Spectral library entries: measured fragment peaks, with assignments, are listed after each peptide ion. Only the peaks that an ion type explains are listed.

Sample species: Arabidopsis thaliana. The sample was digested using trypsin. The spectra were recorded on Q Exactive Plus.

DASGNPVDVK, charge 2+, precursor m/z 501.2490
70.066 ... 1650 (P immonium)
72.082 ... 3198 (V immonium)
84.081 ... 9946 (K-NH3 immonium)
87.056 ... 2042 (N immonium)
88.040 ... 1489 (a1)
129.103 ... 7715 (y1-H2O)
130.086 ... 1051 (y1-NH3)
147.113 ... 2751 (y1)
159.077 ... 10000 (a2)
187.072 ... 5591 (b2)
246.181 ... 1857 (y2)
256.093 ... 929 (b3-H2O)
274.104 ... 1423 (b3)
312.157 ... 1602 (PVD internal)
361.210 ... 1487 (y3)
557.331 ... 3774 (y5)
728.398 ... 2169 (y7)
815.429 ... 3770 (y8)
ID confidence: 0.99

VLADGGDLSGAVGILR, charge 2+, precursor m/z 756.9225
157.133 ... 1273 (LA-CO internal)
175.118 ... 2620 (y1)
185.129 ... 1316 (LA internal)
185.165 ... 10000 (a2)
201.123 ... 1465 (LS internal)
213.159 ... 9702 (b2)
284.196 ... 1544 (b3)
288.203 ... 1351 (y2)
300.155 ... 1132 (LAD internal)
345.103 ... 1537 (DGGD internal)
458.308 ... 2783 (y4)
557.376 ... 1384 (y5)
685.435 ... 4973 (y7)
772.468 ... 7710 (y8)
885.554 ... 3750 (y9)
1000.569 ... 2050 (y10)
1057.594 ... 2227 (y11)
1114.620 ... 5376 (y12)
1229.649 ... 4932 (y13)
1300.685 ... 7036 (y14)
ID confidence: 0.99

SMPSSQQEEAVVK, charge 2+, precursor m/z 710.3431
129.102 ... 804 (y1-H2O)
130.086 ... 828 (y1-NH3)
147.112 ... 1875 (y1)
157.097 ... 1277 (PS-CO internal)
185.092 ... 2148 (PS internal)
191.085 ... 3853 (a2)
219.079 ... 1116 (b2)
246.181 ... 1851 (y2)
345.249 ... 507 (y3)
400.181 ... 544 (PSSQ internal)
416.284 ... 672 (y4)
528.243 ... 411 (PSSQQ internal)
545.327 ... 565 (y5)
592.796 ... 504 (y11-NH3++)
601.306 ... 10000 (y11++)
657.282 ... 392 (PSSQQE internal)
674.370 ... 966 (y6)
785.405 ... 308 (y7-NH3)
802.430 ... 1146 (y7)
913.458 ... 382 (y8-NH3)
930.493 ... 654 (y8)
1017.521 ... 2455 (y9)
1086.532 ... 290 (y10-H2O)
1104.552 ... 2527 (y10)
1201.605 ... 3662 (y11)
ID confidence: 0.99

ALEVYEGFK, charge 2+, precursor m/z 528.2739
84.045 ... 933 (E-H2O immonium)
84.081 ... 1686 (K-NH3 immonium)
86.097 ... 10000 (L/I immonium)
102.055 ... 901 (E immonium)
120.081 ... 1940 (F immonium)
129.102 ... 2225 (y1-H2O)
130.086 ... 908 (y1-NH3)
136.076 ... 2064 (Y immonium)
147.112 ... 1344 (y1)
157.133 ... 7046 (a2)
185.128 ... 3120 (b2)
201.123 ... 551 (EV-CO internal)
229.117 ... 414 (EV internal)
351.202 ... 1405 (y3)
480.244 ... 777 (y4)
643.309 ... 1750 (y5)
742.377 ... 1639 (y6)
871.419 ... 2104 (y7)
ID confidence: 0.99

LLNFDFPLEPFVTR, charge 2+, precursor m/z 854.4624
120.081 ... 2444 (F immonium)
173.129 ... 1204 (VT-CO internal)
175.119 ... 1418 (y1)
199.180 ... 3857 (a2)
201.123 ... 817 (VT internal)
227.175 ... 3044 (b2)
228.134 ... 1093 (LN internal)
234.124 ... 842 (NF-CO internal)
262.119 ... 1942 (NF internal)
276.165 ... 602 (y2)
341.218 ... 1531 (b3)
377.145 ... 1632 (NFD internal)
603.317 ... 712 (b5)
619.359 ... 3516 (y5)
748.398 ... 690 (y6)
861.482 ... 678 (y7)
958.537 ... 10000 (y8)
1105.604 ... 3645 (y9)
1220.630 ... 2817 (y10)
1367.695 ... 1549 (y11)
1481.734 ... 1012 (y12)
ID confidence: 0.99